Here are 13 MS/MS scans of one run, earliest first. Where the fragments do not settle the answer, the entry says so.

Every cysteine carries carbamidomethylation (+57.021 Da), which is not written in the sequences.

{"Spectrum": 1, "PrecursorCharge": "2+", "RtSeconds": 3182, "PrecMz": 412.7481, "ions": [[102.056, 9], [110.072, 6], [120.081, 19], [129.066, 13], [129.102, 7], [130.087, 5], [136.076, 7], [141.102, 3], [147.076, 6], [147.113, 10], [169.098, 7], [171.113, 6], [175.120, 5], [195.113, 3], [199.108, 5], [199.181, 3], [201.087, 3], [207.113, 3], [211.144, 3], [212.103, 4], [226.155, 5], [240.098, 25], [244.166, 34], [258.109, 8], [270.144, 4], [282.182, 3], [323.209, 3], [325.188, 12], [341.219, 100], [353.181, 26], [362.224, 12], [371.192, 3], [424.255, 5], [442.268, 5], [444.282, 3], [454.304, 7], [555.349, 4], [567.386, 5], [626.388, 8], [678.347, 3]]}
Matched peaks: [(129.102, "y1-H2O"), (130.087, "y1-NH3"), (147.113, "y1"), (171.113, "a2"), (199.108, "b2"), (226.155, "y2-H2O"), (244.166, "y2"), (270.144, "b3"), (282.182, "PAI internal"), (362.224, "y7²⁺"), (424.255, "y4-H2O"), (442.268, "y4"), (555.349, "y5"), (626.388, "y6")]
Sequence: TPAIPTPK
Assignment confidence: 0.80
Runners-up: TPAITPPK (prob. 0.15)
The order of two neighbouring residues is in doubt.
Looks chimeric with: EQLLPPK (2+, m/z 412.75): b2 258.109, y3 341.219, b3 371.192, y4 454.304, y5 567.386

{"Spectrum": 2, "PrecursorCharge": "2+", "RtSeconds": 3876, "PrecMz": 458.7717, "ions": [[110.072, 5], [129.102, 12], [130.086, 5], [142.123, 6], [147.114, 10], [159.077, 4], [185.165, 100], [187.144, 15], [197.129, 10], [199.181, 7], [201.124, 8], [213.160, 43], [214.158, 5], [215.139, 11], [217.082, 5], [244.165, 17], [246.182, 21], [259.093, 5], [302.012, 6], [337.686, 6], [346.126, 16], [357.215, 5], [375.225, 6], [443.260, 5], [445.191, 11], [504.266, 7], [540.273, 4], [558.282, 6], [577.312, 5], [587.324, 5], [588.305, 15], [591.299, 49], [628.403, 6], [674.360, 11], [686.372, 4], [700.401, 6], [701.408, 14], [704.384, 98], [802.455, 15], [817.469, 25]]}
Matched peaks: [(129.102, "y1-H2O"), (130.086, "y1-NH3"), (147.114, "y1"), (185.165, "a2"), (201.124, "IS internal"), (213.160, "b2"), (217.082, "SE internal"), (246.182, "y2"), (259.093, "EE internal"), (346.126, "SEE internal"), (357.215, "y3-H2O"), (375.225, "y3"), (445.191, "SEEV internal"), (504.266, "y4"), (591.299, "y5"), (686.372, "y6-H2O"), (704.384, "y6"), (817.469, "y7")]
Sequence: VLISEEVK
Assignment confidence: 0.99

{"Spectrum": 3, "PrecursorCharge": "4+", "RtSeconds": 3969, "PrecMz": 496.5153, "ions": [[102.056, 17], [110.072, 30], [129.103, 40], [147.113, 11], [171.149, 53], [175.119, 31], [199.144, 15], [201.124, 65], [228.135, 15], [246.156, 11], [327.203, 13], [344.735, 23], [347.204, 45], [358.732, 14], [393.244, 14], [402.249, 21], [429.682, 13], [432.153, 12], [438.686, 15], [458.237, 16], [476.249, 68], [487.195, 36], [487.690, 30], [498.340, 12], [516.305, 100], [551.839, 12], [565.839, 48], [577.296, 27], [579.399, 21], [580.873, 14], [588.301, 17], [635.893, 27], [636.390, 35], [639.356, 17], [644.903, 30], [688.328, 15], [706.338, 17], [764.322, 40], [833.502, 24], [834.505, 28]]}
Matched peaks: [(102.056, "imm E"), (110.072, "imm H"), (175.119, "y1"), (246.156, "y2"), (347.204, "y3"), (358.732, "b6²⁺"), (393.244, "b7-H2O²⁺"), (402.249, "b7²⁺"), (458.237, "y4-H2O"), (476.249, "y4"), (516.305, "b9²⁺"), (565.839, "b10²⁺"), (577.296, "y5"), (579.399, "b5"), (639.356, "b11²⁺"), (688.328, "y6-H2O"), (706.338, "y6")]
Sequence: LVRPLHSVEVM[Oxidation]ETETAR
Assignment confidence: 0.99

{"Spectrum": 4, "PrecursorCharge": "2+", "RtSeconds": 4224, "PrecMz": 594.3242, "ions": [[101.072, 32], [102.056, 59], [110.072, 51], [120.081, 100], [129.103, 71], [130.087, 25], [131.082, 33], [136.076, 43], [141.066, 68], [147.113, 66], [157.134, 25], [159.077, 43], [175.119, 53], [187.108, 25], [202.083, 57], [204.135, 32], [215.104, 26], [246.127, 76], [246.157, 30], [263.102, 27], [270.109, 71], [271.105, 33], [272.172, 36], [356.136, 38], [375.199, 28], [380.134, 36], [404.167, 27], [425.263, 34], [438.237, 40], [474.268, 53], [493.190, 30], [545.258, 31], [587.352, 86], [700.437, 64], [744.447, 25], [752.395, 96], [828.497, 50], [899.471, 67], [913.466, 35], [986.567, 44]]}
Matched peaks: [(101.072, "imm Q"), (102.056, "imm E"), (175.119, "y1"), (202.083, "b2"), (246.157, "y2"), (271.105, "b3-H2O"), (375.199, "y3"), (474.268, "y4"), (587.352, "y5"), (700.437, "y6"), (828.497, "y7"), (986.567, "y9")]
Sequence: SNSAQLLVEAR
Assignment confidence: 0.99

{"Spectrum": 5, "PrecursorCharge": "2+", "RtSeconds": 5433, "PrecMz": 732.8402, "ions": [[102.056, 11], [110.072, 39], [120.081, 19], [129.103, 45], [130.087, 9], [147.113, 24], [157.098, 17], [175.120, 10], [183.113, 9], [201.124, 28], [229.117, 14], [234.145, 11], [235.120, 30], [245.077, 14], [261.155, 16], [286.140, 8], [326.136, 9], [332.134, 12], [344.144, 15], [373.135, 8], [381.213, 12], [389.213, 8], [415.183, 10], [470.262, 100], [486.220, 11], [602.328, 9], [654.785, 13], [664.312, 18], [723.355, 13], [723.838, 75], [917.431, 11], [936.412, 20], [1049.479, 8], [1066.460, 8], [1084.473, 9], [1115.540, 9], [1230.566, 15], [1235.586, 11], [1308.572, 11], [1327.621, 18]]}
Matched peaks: [(102.056, "imm E"), (110.072, "imm H"), (120.081, "imm F"), (129.103, "y1-H2O"), (130.087, "y1-NH3"), (147.113, "y1"), (234.145, "y2"), (235.120, "b2"), (332.134, "b3-H2O"), (381.213, "y3"), (664.312, "y12²⁺"), (723.838, "parent-H2O²⁺"), (1066.460, "b10-H2O"), (1084.473, "b10"), (1115.540, "y10"), (1230.566, "y11"), (1327.621, "y12")]
Sequence: HPDASVNFSEFSK
Assignment confidence: 0.55
Runners-up: HPDSSVNFAEFSK (prob. 0.35)
Another sequence also explains some of the peaks.

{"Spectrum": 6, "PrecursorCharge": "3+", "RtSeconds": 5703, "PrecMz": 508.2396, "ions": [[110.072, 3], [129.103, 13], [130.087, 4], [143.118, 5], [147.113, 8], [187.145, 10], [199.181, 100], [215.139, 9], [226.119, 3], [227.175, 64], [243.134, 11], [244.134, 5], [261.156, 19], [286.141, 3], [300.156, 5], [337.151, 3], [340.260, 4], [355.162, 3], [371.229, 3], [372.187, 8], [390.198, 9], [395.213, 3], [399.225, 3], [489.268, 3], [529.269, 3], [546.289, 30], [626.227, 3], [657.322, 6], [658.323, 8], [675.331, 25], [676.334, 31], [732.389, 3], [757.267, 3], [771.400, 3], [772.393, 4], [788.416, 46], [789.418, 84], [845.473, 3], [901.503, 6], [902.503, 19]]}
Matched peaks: [(110.072, "imm H"), (129.103, "y1-H2O"), (130.087, "y1-NH3"), (147.113, "y1"), (187.145, "a2"), (215.139, "b2"), (371.229, "y3-H2O")]
Sequence: TIEFHM[Oxidation]GGNMELK
Assignment confidence: 0.40
Runners-up: TIEFHMGGNM[Oxidation]ELK (prob. 0.15); something unlisted (prob. 0.45)
The site of the modification is ambiguous.

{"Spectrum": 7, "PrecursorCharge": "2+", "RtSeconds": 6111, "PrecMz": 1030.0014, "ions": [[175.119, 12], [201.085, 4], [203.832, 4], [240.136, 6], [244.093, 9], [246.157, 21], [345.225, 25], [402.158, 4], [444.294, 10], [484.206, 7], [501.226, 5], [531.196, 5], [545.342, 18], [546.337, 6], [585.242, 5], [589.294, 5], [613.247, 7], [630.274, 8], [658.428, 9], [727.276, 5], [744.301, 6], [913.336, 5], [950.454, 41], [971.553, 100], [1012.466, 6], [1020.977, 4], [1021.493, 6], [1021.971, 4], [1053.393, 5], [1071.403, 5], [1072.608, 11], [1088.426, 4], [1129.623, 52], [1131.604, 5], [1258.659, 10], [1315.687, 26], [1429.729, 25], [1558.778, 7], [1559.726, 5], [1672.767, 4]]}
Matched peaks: [(175.119, "y1"), (240.136, "b3-H2O"), (244.093, "EN internal"), (246.157, "y2"), (345.225, "y3"), (444.294, "y4"), (484.206, "b5-NH3"), (545.342, "y5"), (613.247, "b6-NH3"), (630.274, "b6"), (658.428, "y6"), (971.553, "y9"), (1021.493, "parent-NH3²⁺"), (1072.608, "y10"), (1129.623, "y11"), (1258.659, "y12"), (1315.687, "y13"), (1429.729, "y14"), (1558.778, "y15")]
Sequence: VSAENENGEGTPSEITVVAR
Assignment confidence: 0.99

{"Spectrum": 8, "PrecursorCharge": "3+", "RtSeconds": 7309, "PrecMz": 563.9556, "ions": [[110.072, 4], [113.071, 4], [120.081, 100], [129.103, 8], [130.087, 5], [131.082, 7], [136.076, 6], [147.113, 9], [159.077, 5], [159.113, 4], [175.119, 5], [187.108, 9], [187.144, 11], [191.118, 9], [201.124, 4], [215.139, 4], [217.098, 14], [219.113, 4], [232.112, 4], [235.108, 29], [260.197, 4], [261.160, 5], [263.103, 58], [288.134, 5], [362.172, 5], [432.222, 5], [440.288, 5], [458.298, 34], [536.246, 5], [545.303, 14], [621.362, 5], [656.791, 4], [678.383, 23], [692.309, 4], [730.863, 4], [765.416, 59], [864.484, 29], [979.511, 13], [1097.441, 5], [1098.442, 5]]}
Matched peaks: [(175.119, "y1"), (187.144, "a2"), (215.139, "b2"), (432.222, "y3"), (545.303, "y4")]
Sequence: LTCPSEVSGTILQER
Assignment confidence: 0.90
Looks chimeric with: FDVSGYPTIK (2+, m/z 563.79): y1 147.113, y2 260.197, b2 263.103, b3 362.172, y4 458.298, y5 621.362, y6 678.383, y7 765.416, y8 864.484, y9 979.511

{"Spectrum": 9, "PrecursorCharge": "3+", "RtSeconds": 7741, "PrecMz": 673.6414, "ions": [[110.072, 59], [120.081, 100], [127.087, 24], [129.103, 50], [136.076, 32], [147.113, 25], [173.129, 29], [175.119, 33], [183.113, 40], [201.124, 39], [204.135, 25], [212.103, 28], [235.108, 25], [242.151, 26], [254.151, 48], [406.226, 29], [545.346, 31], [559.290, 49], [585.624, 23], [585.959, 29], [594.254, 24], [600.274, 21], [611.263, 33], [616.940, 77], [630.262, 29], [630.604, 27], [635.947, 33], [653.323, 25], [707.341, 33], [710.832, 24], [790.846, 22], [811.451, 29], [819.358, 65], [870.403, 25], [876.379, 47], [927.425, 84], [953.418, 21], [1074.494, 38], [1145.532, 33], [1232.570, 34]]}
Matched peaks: [(110.072, "imm H"), (120.081, "imm F"), (175.119, "y1"), (406.226, "y7²⁺"), (545.346, "y5"), (616.940, "y16³⁺"), (635.947, "y17³⁺"), (653.323, "y11²⁺"), (710.832, "y12²⁺"), (790.846, "y13²⁺"), (811.451, "y7"), (819.358, "y14²⁺"), (876.379, "y15²⁺"), (953.418, "y17²⁺")]
Sequence: IGPNGCDSMEFHESGLLR
Assignment confidence: 0.99

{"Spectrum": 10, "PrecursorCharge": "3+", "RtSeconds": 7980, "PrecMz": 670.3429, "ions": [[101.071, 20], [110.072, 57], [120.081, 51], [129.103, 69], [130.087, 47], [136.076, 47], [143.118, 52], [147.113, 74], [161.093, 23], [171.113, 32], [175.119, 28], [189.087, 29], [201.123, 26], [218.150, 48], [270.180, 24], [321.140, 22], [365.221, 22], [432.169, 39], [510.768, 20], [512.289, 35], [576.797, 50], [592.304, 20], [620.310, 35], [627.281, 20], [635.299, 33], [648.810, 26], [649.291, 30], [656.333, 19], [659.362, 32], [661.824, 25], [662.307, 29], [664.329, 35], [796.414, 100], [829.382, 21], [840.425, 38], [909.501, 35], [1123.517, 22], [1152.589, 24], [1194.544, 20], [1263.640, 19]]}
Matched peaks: [(101.071, "imm Q"), (110.072, "imm H"), (120.081, "imm F"), (143.118, "a2"), (171.113, "b2"), (175.119, "y1"), (270.180, "b3"), (656.333, "b12-NH3²⁺"), (664.329, "y11²⁺")]
Sequence: GIVFQHPEIVAHM[Oxidation]DLMR
Assignment confidence: 0.65
Runners-up: GIVFQHPEIVAHMDLM[Oxidation]R (prob. 0.20)
The site of the modification is ambiguous.

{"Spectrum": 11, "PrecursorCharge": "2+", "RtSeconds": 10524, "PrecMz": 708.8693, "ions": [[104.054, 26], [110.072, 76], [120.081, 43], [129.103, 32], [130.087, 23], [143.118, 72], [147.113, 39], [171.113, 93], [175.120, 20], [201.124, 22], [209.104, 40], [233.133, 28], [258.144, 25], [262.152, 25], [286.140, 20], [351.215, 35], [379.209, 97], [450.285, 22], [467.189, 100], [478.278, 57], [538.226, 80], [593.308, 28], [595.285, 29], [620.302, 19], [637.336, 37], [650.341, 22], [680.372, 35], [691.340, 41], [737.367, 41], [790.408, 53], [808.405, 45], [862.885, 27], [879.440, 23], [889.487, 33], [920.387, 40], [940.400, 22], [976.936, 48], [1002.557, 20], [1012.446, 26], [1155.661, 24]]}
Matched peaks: [(175.120, "y1"), (258.144, "a3"), (262.152, "y2"), (286.140, "b3"), (620.302, "y6"), (691.340, "y7"), (790.408, "y8"), (1002.557, "y10")]
Sequence: DGIELVVASVGDSR
Assignment confidence: 0.99

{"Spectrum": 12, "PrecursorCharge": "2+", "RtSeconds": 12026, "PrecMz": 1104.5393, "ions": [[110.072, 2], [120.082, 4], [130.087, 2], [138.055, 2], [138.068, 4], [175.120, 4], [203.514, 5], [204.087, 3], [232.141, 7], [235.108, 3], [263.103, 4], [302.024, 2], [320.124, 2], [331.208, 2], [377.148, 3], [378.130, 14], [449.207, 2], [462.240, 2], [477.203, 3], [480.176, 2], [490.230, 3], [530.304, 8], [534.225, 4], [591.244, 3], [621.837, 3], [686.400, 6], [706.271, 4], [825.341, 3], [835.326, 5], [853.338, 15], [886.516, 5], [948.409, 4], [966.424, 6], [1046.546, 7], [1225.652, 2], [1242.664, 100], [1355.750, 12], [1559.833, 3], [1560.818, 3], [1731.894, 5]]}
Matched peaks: [(120.082, "imm F"), (175.120, "y1"), (232.141, "y2"), (235.108, "a2"), (263.103, "b2"), (320.124, "DGF internal"), (331.208, "y3"), (377.148, "GDGF internal"), (378.130, "b3"), (449.207, "a4"), (477.203, "b4"), (530.304, "y5"), (534.225, "b5"), (621.837, "y12²⁺"), (686.400, "y7"), (706.271, "b7"), (825.341, "a8"), (835.326, "b8-H2O"), (853.338, "b8"), (886.516, "y9"), (948.409, "b9-H2O"), (966.424, "b9"), (1046.546, "y10"), (1225.652, "y12-NH3"), (1242.664, "y12"), (1355.750, "y13"), (1559.833, "y15"), (1731.894, "y17")]
Sequence: DFDVGDGFIPVCSLGVAQVGR
Assignment confidence: 0.99

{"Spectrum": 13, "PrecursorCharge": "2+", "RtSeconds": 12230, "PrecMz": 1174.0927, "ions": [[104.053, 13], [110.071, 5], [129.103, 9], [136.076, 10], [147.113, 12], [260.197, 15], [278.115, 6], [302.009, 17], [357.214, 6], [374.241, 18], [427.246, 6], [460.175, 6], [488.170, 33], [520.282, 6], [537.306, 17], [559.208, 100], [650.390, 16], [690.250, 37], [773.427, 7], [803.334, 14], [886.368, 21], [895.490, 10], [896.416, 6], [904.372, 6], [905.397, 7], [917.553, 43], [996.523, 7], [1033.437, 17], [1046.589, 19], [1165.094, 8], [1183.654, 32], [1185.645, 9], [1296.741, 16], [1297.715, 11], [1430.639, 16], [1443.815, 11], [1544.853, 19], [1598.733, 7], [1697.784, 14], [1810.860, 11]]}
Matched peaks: [(104.053, "imm M"), (110.071, "imm H"), (129.103, "y1-H2O"), (136.076, "imm Y"), (147.113, "y1"), (260.197, "y2"), (357.214, "y3-NH3"), (374.241, "y3"), (520.282, "y4-NH3"), (537.306, "y4"), (650.390, "y5"), (917.553, "y8"), (1046.589, "y9"), (1165.094, "parent-H2O²⁺"), (1430.639, "b12"), (1598.733, "b14"), (1697.784, "b15"), (1810.860, "b16")]
Sequence: IEDM[Oxidation]AM[Oxidation]LTHLNEPAVLYNLK
Assignment confidence: 0.90

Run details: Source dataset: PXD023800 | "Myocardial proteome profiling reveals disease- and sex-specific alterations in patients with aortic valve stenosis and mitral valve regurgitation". The biological material was derived from Homo sapiens. Left ventricular myocardial biopsies from patients with aortic valve stenosis, mitral valve regurgitation and healthy donor hearts were profiled by label-free proteomics to find disease- and sex-specific protein changes. Individual samples were measured on an Orbitrap Fusion, and a pooled reference peptide mix from all groups was measured on a Q Exactive HF-X. Recorded for this sample: run type: pooled QC; method: Q Exactive HF-X, label-free data-dependent acquisition, unfractionated. Peptides were generated by digestion with trypsin. These are HCD spectra.